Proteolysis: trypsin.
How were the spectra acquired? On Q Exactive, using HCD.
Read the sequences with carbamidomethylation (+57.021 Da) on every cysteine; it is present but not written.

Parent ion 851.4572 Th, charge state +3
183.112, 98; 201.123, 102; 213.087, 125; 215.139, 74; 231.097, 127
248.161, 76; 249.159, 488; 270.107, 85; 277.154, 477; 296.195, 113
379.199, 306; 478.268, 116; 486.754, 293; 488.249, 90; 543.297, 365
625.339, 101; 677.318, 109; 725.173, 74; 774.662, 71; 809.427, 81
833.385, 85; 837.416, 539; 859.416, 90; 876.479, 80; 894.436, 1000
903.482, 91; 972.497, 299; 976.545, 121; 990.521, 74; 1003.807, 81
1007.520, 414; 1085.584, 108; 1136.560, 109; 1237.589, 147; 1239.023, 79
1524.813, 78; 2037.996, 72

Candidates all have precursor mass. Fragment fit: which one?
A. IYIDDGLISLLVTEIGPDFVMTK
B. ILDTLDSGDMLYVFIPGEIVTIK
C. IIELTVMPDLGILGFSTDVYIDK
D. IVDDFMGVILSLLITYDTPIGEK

(A)

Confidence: 0.99
Ion assignments: 183.112 = internal-IS-H2O | 201.123 = internal-IS | 213.087 = internal-PD | 231.097 = internal-TE | 248.161 = y2 | 249.159 = a2 | 270.107 = internal-GPD | 277.154 = b2 | 379.199 = y3 | 478.268 = y4 | 625.339 = y5 | 677.318 = b6 | 837.416 = y7 | 894.436 = y8 | 903.482 = b8 | 972.497 = b9-H2O | 990.521 = b9 | 1007.520 = y9 | 1085.584 = b10-H2O | 1136.560 = y10